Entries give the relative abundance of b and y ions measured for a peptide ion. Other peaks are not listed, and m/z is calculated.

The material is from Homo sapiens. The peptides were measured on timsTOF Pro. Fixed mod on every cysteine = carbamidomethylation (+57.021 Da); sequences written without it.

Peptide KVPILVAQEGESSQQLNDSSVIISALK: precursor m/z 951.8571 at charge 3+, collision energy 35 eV
331.234/58% y3
418.266/100% y4
438.307/53% b4
551.392/79% b5
644.434/21% y6
650.460/47% b6
733.896/79% b14++
758.422/78% y14++
849.556/50% b8
854.467/44% b16++
911.489/58% b17++
917.567/39% y9
938.487/76% y18++
1003.008/54% y19++
1032.594/36% y10
1102.556/68% y21++
1146.636/36% y11
1164.662/49% b11
1208.632/18% y23++
1259.721/37% y12
1387.779/59% y13

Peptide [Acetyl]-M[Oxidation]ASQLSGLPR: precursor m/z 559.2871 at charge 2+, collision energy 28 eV
476.181/35% b4
529.309/100% y5
589.265/29% b5
642.393/33% y6
770.452/34% y7
846.403/51% b8

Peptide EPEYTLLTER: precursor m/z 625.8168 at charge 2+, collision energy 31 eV
304.162/53% y2
356.145/43% b3
405.209/100% y3
518.293/59% y4
519.209/43% b4
620.256/40% b5
631.377/64% y5
732.425/69% y6
895.488/37% y7
1024.531/24% y8

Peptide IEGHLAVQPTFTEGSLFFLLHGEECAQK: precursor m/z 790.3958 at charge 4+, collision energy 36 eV
243.134/29% b2
311.171/46% b6++
346.208/33% y3
360.706/68% b7++
424.735/65% b8++
437.214/26% b4
479.706/54% y8++
506.239/25% y4
523.785/52% b10++
536.248/42% y9++
550.298/23% b5
597.319/46% b11++
621.336/100% b6
635.282/36% y5
647.843/51% b12++
666.324/29% y11++
712.364/47% b13++
720.404/60% b7
739.858/29% y12++
784.391/37% b15++
796.401/57% y13++
821.346/32% y7
839.917/51% y14++
848.462/60% b8
868.427/54% y15++
932.949/56% y16++
958.405/20% y8
983.472/33% y17++
1046.563/12% b10
1057.007/40% y18++
1071.489/22% y9
1107.530/26% y19++
1156.057/26% y20++
1184.573/4% y10
1331.641/28% y11

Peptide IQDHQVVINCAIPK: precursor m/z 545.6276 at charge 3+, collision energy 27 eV
244.166/45% y2
311.651/36% b5++
357.250/19% y3
361.185/81% b6++
588.317/73% y5
622.294/100% b5
702.360/41% y6
721.363/29% b6
761.396/42% y13++
815.444/29% y7
820.431/31% b7
933.515/21% b8

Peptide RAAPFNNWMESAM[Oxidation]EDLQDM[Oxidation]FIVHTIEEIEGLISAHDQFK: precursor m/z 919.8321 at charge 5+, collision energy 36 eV
299.183/50% b3
543.304/62% b5
544.758/100% b9++
657.347/9% b6
674.326/49% y5
771.390/74% b7
832.395/83% y7
945.479/41% y8
957.469/29% b8
983.997/71% y17++
1033.531/77% y18++

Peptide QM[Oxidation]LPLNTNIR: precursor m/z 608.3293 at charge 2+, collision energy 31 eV
276.101/39% b2
389.185/21% b3
503.294/10% y4
599.322/100% b5
617.337/27% y5
730.421/38% y6
814.413/17% b7
827.473/3% y7
940.557/34% y8
1087.593/20% y9

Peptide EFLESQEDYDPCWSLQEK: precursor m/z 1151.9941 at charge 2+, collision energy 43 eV
277.118/35% b2
390.202/45% b3
404.214/52% y3
517.298/62% y4
519.245/100% b4
604.330/4% y5
606.277/51% b5
734.336/29% b6
790.409/22% y6
863.378/27% b7
1047.493/39% y8
1141.468/40% b9
1162.520/15% y9
1256.495/27% b10
1440.610/5% y11
1569.653/29% y12
1697.711/4% y13

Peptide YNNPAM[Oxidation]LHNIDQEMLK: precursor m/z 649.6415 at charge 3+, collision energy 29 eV
278.114/58% b2
391.237/100% y3
392.156/29% b3
564.279/25% y9++
648.339/30% y5
650.293/16% b11++
763.365/19% y6
778.384/61% y13++
835.405/43% y14++
876.450/20% y7
892.427/33% y15++
990.492/47% y8